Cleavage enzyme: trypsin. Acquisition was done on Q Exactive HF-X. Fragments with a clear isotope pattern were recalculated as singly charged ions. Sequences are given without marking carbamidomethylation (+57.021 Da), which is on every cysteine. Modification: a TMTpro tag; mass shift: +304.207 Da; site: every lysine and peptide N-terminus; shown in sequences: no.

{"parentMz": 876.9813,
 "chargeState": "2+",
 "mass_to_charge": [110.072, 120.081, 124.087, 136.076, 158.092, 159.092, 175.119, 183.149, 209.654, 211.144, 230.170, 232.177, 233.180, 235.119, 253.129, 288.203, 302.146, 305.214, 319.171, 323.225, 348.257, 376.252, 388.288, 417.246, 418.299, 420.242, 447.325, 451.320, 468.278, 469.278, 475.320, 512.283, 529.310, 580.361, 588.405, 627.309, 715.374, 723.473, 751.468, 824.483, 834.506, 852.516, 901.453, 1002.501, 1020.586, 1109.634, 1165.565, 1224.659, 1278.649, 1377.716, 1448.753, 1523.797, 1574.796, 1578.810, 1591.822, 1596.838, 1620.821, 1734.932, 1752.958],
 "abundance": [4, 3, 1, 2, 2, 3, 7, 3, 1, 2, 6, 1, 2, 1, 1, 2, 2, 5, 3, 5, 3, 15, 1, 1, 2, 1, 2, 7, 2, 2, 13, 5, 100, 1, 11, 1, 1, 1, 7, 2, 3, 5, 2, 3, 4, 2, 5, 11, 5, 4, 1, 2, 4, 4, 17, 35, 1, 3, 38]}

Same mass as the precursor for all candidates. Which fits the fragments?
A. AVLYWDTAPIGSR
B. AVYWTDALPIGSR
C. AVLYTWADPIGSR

Option C, AVLYTWADPIGSR.

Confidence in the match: 0.99
Identified fragments: 529.310 = y5 | 1752.958 = p | 376.252 = b1 | 475.320 = b2 | 588.405 = b3 | 1224.659 = b8 | 751.468 = b4 | 175.119 = y1 | 852.516 = b5 | 305.214 = whole tag | 1165.565 = y10 | 512.283 = y5-NH3 | 1278.649 = y11 | 1020.586 = b6-H2O | 1377.716 = y12 | 1002.501 = y9 | 348.257 = a1 | 183.149 = int(PI-CO) | 319.171 = y3 | 159.092 = W immonium | 834.506 = b5-H2O | 302.146 = y3-NH3 | 158.092 = y1-NH3 | 136.076 = Y immonium | 1109.634 = b7 | 447.325 = a2 | 211.144 = int(PI) | 901.453 = y8 | 723.473 = a4 | 627.309 = y6-NH3 | 715.374 = y7